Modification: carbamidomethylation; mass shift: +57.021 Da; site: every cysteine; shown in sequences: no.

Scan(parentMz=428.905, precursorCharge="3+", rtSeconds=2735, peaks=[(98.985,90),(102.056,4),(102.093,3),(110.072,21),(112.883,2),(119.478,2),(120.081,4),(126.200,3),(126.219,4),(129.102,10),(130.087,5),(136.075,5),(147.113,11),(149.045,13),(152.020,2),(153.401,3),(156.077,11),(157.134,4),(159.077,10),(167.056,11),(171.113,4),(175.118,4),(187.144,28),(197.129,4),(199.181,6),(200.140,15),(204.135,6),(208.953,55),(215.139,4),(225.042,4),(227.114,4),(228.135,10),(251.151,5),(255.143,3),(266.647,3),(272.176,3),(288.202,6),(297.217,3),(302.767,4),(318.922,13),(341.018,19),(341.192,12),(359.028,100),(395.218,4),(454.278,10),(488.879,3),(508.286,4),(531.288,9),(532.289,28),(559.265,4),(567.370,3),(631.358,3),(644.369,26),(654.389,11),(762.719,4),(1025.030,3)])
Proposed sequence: TPATM(+15.99)LSLLHGK (0.99)
Modified residues: oxidation on M5
Calculated monoisotopic mass: 1283.6908 Da
Bonds covered: 7 of 11
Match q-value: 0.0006
Protein: 1-Acylglycerol-3-phosphate O-acyltransferase 3, isoform E (Agpat3, D5AEK7)
Taxon: Drosophila melanogaster
Peak assignments:
immonium H	110.07
y1-H2O	129.10
y1-NH3	130.09
y1	147.11
a2	171.11
y2	204.14
y3	341.19
y4	454.28
y9²⁺	508.29
b10-H2O²⁺	532.29
y5	567.37
y6	654.39

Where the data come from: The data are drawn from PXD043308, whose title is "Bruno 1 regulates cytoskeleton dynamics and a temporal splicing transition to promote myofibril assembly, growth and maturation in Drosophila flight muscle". The specimen is from Drosophila melanogaster. Recorded for this sample: material: flight muscle. enzyme=trypsin. The fragmentation method was HCD, and the measurements were made on Q Exactive HF.